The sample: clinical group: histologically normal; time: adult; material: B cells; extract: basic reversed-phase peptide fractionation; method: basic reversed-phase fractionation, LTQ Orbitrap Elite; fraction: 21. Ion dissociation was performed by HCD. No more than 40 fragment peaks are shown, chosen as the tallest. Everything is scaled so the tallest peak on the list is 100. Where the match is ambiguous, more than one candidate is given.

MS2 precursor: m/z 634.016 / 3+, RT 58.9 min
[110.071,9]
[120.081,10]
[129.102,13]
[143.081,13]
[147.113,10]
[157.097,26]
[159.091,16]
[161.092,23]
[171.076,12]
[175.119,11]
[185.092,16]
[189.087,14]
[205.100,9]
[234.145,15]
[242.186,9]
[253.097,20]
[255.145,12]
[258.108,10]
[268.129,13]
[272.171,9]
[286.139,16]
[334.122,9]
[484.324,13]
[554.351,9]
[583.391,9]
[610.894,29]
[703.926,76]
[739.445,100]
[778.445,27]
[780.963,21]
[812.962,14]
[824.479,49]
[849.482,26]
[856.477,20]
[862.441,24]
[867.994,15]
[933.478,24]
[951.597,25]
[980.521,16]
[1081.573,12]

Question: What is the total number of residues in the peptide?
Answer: 18 amino acid residues.

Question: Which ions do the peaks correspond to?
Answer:
175.119: y1
272.171: y2
484.324: y4
583.391: y5
951.597: y9
554.351: y10²⁺
610.894: y11²⁺
703.926: y13²⁺
739.445: y14²⁺
812.962: y15²⁺
856.477: y16²⁺
189.087: b2
255.145: y2-NH3
780.963: y15-CH4SO²⁺
824.479: y16-CH4SO²⁺
171.076: b2-H2O
258.108: b3-H2O
161.092: a2

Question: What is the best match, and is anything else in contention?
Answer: TSSM[+15.9949]AGELRPASLVVLPR - 99%

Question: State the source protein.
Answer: D-glutamate cyclase, mitochondrial (DGLUCY, Q7Z3D6), residues 29 to 46.

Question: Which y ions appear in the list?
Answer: y1, y2, y4, y5, y9, y10, y11, y13, y14, y15 and y16.

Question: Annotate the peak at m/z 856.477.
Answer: That peak, m/z 856.477, is y16²⁺: the last 16 residues (SMAGELRPASLVVLPR), charge 2+.

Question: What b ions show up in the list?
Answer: b2.